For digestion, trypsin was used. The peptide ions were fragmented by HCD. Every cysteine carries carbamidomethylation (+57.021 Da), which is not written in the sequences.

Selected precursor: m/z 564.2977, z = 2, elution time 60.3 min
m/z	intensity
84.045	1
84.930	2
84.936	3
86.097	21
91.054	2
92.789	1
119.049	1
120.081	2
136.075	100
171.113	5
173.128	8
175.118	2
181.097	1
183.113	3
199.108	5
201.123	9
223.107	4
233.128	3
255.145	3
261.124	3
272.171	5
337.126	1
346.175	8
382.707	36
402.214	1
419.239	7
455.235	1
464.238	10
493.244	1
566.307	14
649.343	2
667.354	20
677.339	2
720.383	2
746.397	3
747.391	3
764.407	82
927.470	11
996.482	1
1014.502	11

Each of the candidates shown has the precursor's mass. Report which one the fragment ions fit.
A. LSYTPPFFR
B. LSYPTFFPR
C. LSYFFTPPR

B, namely LSYPTFFPR. Matched fragment ions of the b and y series: 8 for A, 11 for B and 8 for C.

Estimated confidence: confident, 99%
Identified fragments: 136.075 (imm Y), 764.407 (y6), 382.707 (y6²⁺), 86.097 (imm L/I), 667.354 (y5), 566.307 (y4), 927.470 (y7), 1014.502 (y8), 464.238 (y7²⁺), 201.123 (b2), 346.175 (b3-H2O), 173.128 (a2), 419.239 (y3), 272.171 (y2), 199.108 (internal PT), 171.113 (internal PT-CO), 183.113 (b2-H2O), 746.397 (y6-H2O), 255.145 (y2-NH3), 261.124 (internal YP), 233.128 (internal YP-CO), 120.081 (imm F), 175.118 (y1), 649.343 (y5-H2O), 493.244 (internal PTFF), 181.097 (internal PT-H2O), 455.235 (y7-H2O²⁺), 996.482 (y8-H2O), 402.214 (y3-NH3)